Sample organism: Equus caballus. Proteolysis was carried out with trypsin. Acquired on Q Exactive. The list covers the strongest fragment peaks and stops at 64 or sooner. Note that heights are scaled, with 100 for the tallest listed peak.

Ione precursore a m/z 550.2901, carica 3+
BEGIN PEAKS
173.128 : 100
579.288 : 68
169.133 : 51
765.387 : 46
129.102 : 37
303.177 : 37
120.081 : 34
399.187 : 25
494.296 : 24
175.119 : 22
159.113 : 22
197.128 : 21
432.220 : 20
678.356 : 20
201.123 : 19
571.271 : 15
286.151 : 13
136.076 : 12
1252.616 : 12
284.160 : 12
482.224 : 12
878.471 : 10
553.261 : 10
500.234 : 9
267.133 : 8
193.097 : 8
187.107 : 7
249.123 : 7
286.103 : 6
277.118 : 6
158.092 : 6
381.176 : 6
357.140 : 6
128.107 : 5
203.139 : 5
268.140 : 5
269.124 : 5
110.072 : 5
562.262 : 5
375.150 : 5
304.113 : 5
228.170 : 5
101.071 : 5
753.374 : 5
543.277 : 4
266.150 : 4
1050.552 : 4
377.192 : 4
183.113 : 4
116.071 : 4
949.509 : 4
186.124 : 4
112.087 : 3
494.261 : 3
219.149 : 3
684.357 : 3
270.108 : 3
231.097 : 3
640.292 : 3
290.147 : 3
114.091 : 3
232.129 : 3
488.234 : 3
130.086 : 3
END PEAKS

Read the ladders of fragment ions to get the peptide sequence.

Converting the precursor at m/z 550.2901 (3+) to neutral mass gives 1647.848 Da.

For the y series, read from the C-terminus and start from water plus a proton (19.018):
y1 175.119: +156.101 = R
y2 303.177: +128.058 = Q
y3 432.220: +129.043 = E
y4 579.288: +147.068 = F
y5 678.356: +99.068 = V
y6 765.387: +87.031 = S
y7 878.471: +113.084 = L/I
y8 949.509: +71.038 = A
y9 1050.552: +101.043 = T
y11 1252.616: +202.064 = maybe A + M, or D + S; order not shown
Delta mass, final y ion to intact peptide (MH+): 396.24 = an unassigned stretch

These steps get as far as [gap 396.24][gap 202.064]TALSVFEQR, leaving the gaps open. I and L are not distinguished.

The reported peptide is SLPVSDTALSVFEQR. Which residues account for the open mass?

Gap 396.24 -> SLPV (396.237)
Gap 202.064 -> SD (202.059)
The peptide's calculated mass is 1647.847 Da.

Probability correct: 99%
Explained peaks:
101.071	Imm-Q
112.087	Imm-R-17
120.081	Imm-F
158.092	y1-17
159.113	internal VS-28
169.133	internal PV-28
173.128	a2
175.119	y1
183.113	b2-18
187.107	internal VS
197.128	internal PV
201.123	b2
249.123	internal FE-28
266.150	internal PVS-18
277.118	internal FE
284.160	internal PVS
286.103	internal SDT-18
286.151	y2-17
290.147	y4^2+
303.177	y2
304.113	internal SDT
375.150	internal SDTA
399.187	internal PVSD
432.220	y3
500.234	internal PVSDT
562.262	y4-17
571.271	internal PVSDTA
579.288	y4
678.356	y5
753.374	b8-18
765.387	y6
878.471	y7
949.509	y8
1050.552	y9
1252.616	y11